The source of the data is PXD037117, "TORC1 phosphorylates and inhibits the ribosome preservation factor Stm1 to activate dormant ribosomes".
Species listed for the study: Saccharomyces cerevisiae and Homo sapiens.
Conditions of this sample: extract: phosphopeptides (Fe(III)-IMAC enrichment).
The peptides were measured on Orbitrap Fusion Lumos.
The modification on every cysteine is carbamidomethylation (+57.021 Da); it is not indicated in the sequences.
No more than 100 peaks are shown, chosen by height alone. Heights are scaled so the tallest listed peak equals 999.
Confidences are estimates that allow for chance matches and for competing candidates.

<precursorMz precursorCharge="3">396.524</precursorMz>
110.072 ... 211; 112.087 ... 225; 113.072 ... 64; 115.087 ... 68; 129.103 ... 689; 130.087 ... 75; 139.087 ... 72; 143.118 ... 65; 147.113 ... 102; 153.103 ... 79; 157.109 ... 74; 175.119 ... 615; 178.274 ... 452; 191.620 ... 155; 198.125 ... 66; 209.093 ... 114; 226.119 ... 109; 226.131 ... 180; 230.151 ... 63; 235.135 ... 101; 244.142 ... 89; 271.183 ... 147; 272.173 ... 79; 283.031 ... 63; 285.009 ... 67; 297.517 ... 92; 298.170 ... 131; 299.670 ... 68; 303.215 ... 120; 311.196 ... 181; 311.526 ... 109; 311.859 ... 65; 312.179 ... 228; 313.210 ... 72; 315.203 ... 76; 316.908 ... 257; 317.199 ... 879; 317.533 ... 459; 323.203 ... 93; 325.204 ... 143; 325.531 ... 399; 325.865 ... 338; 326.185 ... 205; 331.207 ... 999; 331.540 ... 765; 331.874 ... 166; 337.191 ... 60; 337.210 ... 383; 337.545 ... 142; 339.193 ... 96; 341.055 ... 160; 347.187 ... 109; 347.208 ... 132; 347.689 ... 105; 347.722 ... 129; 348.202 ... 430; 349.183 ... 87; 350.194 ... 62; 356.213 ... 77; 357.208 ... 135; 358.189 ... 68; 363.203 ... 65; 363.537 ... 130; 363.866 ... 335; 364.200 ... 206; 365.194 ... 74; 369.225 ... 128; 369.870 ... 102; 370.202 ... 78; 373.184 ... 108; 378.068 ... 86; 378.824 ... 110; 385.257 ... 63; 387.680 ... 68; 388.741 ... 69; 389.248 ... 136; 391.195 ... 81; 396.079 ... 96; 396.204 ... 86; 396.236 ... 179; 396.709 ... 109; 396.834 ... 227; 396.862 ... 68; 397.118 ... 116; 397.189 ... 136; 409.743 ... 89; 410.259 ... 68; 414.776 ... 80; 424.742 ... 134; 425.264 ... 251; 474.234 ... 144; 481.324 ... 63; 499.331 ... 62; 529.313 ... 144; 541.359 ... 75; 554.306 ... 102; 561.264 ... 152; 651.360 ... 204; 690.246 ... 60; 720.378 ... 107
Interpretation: unknown